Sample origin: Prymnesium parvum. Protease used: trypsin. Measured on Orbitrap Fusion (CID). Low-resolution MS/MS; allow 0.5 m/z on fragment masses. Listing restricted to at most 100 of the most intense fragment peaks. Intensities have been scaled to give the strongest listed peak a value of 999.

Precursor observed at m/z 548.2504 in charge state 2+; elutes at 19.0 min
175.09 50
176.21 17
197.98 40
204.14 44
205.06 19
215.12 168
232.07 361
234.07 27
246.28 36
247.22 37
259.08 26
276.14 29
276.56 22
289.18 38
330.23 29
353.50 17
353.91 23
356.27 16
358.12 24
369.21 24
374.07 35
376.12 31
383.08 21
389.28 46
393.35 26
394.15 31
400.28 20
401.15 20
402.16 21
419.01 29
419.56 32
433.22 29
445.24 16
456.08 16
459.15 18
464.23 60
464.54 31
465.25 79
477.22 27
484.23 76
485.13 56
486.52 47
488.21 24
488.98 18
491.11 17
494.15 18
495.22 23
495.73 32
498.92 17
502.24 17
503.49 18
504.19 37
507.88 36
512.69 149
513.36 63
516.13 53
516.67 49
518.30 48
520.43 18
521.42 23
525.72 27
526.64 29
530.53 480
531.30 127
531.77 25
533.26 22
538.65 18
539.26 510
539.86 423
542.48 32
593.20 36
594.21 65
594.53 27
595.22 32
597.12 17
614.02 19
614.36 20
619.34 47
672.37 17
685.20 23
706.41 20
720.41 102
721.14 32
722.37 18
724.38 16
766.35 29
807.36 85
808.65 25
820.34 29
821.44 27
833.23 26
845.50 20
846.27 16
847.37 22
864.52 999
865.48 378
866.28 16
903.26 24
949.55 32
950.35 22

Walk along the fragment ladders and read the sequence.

Since the precursor at m/z 548.2504 has charge 2+, its neutral mass is 1094.486 Da.

The y ions, taken from the C-terminus, build up from water plus a proton (19.018):
y2 276.14: +257.12 = a gap (could be A + W, or C(+57.02) + P, or E + K/Q, or R + T, in either order)
y3 389.28: +113.14 = L/I
y4 518.30: +129.02 = E
y5 619.34: +101.04 = T
y6 720.41: +101.07 = T
y7 807.36: +86.95 = S
y8 864.52: +57.16 = G
Spacing between the final y ion and MH+: 230.97 = a gap (could be A + C(+57.02), in either order)

Take a proton (1.007) as the start and read the b series from the N-terminus:
b2 232.07: +231.06 = a gap (could be A + C(+57.02), in either order)
b3 289.18: +57.11 = G
b4 376.12: +86.94 = S
b5 477.22: +101.10 = T
b ion 820.34: +343.12 = a gap that this step does not resolve
b ion 949.55: +129.21 = E
From the last b ion to the whole peptide (MH+, less water): 127.93 = K/Q

What the steps support is [231.06 Da]GSTTELE(K/Q); they leave the rest open. Mass does not tell L from I, so L stands for either.

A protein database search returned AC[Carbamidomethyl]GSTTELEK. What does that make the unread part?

231.06 Da is AC[Carbamidomethyl], whose residues add up to 231.068.
Total: 1094.491 Da calculated, 1094.486 Da from the precursor.

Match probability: 99%
Peak assignments:
y2 +EK: 276.14
y3 +L: 389.28
y4 +E: 518.30
y5 +T: 619.34
y6 +T: 720.41
y7 +S: 807.36
y8 +G: 864.52
y9^2+ +C[Carbamidomethyl]: 512.69
b2 +AC[Carbamidomethyl]: 232.07
b3 +G: 289.18
b4 +S: 376.12
b5 +T: 477.22
b8 +TEL: 820.34
b9 +E: 949.55
b2-NH3: 215.12
b4-H2O: 358.12
a2: 204.14
parent-H2O^2+: 539.26
y8 13C: 865.48
b9 13C: 950.35